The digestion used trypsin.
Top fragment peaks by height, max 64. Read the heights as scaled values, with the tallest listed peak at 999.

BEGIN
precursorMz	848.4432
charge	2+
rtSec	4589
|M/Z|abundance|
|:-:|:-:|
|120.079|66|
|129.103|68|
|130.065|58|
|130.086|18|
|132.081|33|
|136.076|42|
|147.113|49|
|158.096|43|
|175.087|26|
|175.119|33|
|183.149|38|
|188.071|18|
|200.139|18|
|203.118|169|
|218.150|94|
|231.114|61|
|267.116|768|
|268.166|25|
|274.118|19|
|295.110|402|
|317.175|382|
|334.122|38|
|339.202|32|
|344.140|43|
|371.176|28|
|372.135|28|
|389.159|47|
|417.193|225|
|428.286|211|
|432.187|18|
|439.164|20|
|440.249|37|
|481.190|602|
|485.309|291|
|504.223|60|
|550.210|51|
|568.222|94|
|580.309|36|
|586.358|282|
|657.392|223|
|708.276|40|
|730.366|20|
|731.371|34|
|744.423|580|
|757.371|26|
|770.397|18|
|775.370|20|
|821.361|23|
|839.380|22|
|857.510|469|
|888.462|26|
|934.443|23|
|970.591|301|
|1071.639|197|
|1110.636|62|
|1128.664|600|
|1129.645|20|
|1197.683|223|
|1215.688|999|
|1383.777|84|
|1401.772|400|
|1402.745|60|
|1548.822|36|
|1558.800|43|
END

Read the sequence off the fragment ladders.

Precursor m/z 848.4432, charge 2+, neutral mass 1694.872 Da.

For the y series, read from the C-terminus and start from water plus a proton (19.018):
y1 147.113: +128.095 = K
y2 218.150: +71.037 = A
y4 428.286: +210.136 = possibly L/I + P (order not shown)
y5 485.309: +57.023 = G
y6 586.358: +101.049 = T
y7 657.392: +71.034 = A
y8 744.423: +87.031 = S
y9 857.510: +113.087 = L/I
y10 970.591: +113.081 = L/I
y11 1071.639: +101.048 = T
y12 1128.664: +57.025 = G
y13 1215.688: +87.024 = S
y14 1401.772: +186.084 = W
From the end of the y ladder to the whole peptide (MH+): 294.11 = possibly F + M(+15.99), or M + Y (order not shown)

The b ions, taken from the N-terminus, build up from a proton (1.007):
b2 295.110: +294.103 = possibly F + M(+15.99), or M + Y (order not shown)
b3 481.190: +186.080 = W
b4 568.222: +87.032 = S
b(n) 839.380: +271.158 = an unresolved gap

From these steps alone: [294.103 Da]WSGTLLSATG[210.136 Da]AK. Each L may be isoleucine.

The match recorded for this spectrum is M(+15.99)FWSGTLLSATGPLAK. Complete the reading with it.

Gap 294.103 -> M(+15.99)F (294.104)
Gap 210.136 -> PL (210.137)
Whole peptide: calculated 1694.870 Da, measured 1694.872.

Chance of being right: 0.99
Fragment annotation: 147.11 is y1, 218.15 is y2, 428.29 is y4, 485.31 is y5, 586.36 is y6, 657.39 is y7, 744.42 is y8, 857.51 is y9, 970.59 is y10, 1071.64 is y11, 1128.66 is y12, 1215.69 is y13, 1401.77 is y14, 295.11 is b2, 481.19 is b3, 568.22 is b4, 839.38 is b7, 129.10 is y1-18, 130.09 is y1-17, 200.14 is y2-18, 1197.68 is y13-18, 1383.78 is y14-18, 231.11 is b2-64, 417.19 is b3-64, 504.22 is b4-64, 550.21 is b4-18, 708.28 is b6-18, 821.36 is b7-18, 888.46 is b8-64, 934.44 is b8-18, 267.12 is a2, 268.17 is int. GPL, 274.12 is int. WS, 339.20 is int. GPLA, 432.19 is int. WSGT, 120.08 is immonium F